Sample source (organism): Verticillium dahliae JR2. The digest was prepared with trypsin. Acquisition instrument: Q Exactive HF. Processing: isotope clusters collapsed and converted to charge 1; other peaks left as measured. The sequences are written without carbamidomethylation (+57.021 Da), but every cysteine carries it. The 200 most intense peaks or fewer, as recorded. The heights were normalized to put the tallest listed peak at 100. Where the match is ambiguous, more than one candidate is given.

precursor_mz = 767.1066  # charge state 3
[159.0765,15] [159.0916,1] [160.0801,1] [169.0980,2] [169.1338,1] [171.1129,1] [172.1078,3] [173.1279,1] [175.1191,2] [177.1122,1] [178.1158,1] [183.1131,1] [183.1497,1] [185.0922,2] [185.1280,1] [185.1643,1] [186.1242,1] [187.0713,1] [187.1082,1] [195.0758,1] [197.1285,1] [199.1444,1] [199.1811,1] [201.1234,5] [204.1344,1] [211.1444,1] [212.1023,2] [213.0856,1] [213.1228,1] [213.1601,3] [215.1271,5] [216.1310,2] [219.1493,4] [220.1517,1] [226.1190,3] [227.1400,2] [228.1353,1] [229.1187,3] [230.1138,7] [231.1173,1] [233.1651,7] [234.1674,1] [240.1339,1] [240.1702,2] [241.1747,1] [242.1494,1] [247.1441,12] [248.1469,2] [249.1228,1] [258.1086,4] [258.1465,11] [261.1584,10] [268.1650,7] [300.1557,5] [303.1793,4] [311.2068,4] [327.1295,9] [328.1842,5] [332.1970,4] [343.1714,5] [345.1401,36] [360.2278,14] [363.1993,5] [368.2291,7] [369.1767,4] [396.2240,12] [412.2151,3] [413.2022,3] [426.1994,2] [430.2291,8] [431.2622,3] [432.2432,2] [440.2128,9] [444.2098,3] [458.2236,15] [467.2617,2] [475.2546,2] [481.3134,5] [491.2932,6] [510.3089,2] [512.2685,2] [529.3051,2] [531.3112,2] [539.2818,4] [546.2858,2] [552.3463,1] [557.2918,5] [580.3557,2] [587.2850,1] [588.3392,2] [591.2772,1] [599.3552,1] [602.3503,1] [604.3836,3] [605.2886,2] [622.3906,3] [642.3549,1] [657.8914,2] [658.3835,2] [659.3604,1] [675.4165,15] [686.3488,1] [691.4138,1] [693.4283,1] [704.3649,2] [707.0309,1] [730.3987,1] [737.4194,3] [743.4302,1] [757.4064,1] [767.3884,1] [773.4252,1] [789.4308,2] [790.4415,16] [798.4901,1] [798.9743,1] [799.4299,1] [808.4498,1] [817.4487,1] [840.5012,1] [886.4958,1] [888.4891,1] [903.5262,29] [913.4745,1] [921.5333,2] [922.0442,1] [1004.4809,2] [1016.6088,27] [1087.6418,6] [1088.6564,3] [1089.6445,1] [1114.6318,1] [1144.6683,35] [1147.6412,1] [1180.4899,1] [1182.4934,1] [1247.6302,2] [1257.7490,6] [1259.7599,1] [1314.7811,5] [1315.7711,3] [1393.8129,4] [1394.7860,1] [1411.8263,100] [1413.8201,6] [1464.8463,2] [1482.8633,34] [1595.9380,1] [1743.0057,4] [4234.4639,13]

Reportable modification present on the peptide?
No modification to report.

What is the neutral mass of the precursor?
By the relation M = (m/z − 1.00728) × 3, M is 2298.298 Da.

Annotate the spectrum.
175.1191: y1 +R
363.1993: y3 +TS
491.2932: y4 +K
604.3836: y5 +L
675.4165: y6 +A
790.4415: y7 +D
903.5262: y8 +I
1016.6088: y9 +I
1087.6418: y10 +A
1144.6683: y11 +G
1257.7490: y12 +L
1314.7811: y13 +G
657.8914: y13++
1411.8263: y14 +P
1482.8633: y15 +A
1595.9380: y16 +L
1743.0057: y17 +F
159.0765: b2 +SA
230.1138: b3 +A
345.1401: b4 +D
458.2236: b5 +I
557.2918: b6 +V
704.3649: b7 +F
817.4487: b8 +L
888.4891: b9 +A
658.3835: y6-NH3
886.4958: y8-NH3
1393.8129: y14-H2O
1394.7860: y14-NH3
1464.8463: y15-H2O
212.1023: b3-H2O
327.1295: b4-H2O
440.2128: b5-H2O
539.2818: b6-H2O
686.3488: b7-H2O
799.4299: b8-H2O
430.2291: a5
169.0980: AP internal
171.1129: GL internal
185.1280: LA internal
185.1643: IV-CO internal
187.0713: AD internal
201.1234: DI-CO internal
213.1601: IV internal
219.1493: VF-CO internal
226.1190: APG internal
228.1353: GLG internal
229.1187: DI internal
233.1651: FL-CO internal
242.1494: LGA internal
247.1441: VF internal
258.1086: AAD internal
261.1584: FL internal
268.1650: PGL internal
300.1557: ADI internal
328.1842: DIV internal
332.1970: FLA internal
360.2278: IVF internal
396.2240: PGLGA internal
431.2622: VFLA internal
475.2546: DIVF internal
160.0801: b2 isotope
220.1517: VF-CO internal isotope
231.1173: b3 isotope
234.1674: FL-CO internal isotope
248.1469: VF internal isotope

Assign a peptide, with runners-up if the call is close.
SAADIVFLAPGLGAIIDALKTSR (confidence 99%)

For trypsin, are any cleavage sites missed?
Cleavage did not occur after K20; the total is 1.

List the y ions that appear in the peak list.
y1, y3, y4, y5, y6, y7, y8, y9, y10, y11, y12, y13, y14, y15, y16 and y17.

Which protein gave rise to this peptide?
Plasma membrane ATPase (BJF96_g5017, A0A2J8C3N6), residues 665 to 687.

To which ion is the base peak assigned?
m/z 1411.8263 represents y14, namely the last 14 residues (PGLGAIIDALKTSR), charge 1+.